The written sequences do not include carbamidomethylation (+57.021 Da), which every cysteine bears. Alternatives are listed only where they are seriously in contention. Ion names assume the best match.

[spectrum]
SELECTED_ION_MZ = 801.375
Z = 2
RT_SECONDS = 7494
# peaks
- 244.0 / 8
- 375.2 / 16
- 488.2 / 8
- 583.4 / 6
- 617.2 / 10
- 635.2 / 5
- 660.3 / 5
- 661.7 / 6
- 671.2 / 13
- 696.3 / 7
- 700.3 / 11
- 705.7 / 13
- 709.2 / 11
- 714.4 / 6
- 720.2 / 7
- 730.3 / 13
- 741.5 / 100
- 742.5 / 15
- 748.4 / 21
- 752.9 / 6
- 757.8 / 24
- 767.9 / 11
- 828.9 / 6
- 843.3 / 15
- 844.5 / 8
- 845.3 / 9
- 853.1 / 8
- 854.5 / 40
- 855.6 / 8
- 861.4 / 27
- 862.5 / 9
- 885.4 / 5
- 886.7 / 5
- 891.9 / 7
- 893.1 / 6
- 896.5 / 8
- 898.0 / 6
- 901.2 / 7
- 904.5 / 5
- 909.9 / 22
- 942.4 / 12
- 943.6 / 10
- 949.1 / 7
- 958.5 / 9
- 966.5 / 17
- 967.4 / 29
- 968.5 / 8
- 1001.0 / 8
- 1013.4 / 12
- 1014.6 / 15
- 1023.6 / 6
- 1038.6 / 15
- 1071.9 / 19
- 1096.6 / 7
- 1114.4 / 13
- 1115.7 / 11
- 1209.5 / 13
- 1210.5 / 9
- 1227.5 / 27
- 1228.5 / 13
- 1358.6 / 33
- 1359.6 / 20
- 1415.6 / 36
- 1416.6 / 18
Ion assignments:
y3 244.0
y4 375.2
y5 488.2
y7 660.3
b7 942.4
b8 1013.4
b9 1114.4
b10 1227.5
b11 1358.6
b12 1415.6
b9-H2O 1096.6
b10-H2O 1209.5
b10 M+1 1228.5
b11 M+1 1359.6
b12 M+1 1416.6
Matches: {"DDLFHWQATIMGPA": "90%"}
PTMs: none
Chemical formula: C73H104N18O21S
Theoretical neutral mass: 1600.7344 Da
Share of listed intensity explained: 27%
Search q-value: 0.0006
Protein: Ubiquitin-conjugating enzyme E2 4 (ubc4, P46595)
Protein's organism: Schizosaccharomyces pombe

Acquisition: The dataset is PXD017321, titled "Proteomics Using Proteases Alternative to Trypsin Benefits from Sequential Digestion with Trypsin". Organism: Schizosaccharomyces pombe OY26. Experimental condition: strain: oy26; material: whole cell lysate; extract: in-gel digest with AspN. Peptides were produced with Asp-N as the protease. Data were collected with CID fragmentation on LTQ Orbitrap Elite. MS2 resolution: low (0.5 m/z tolerance).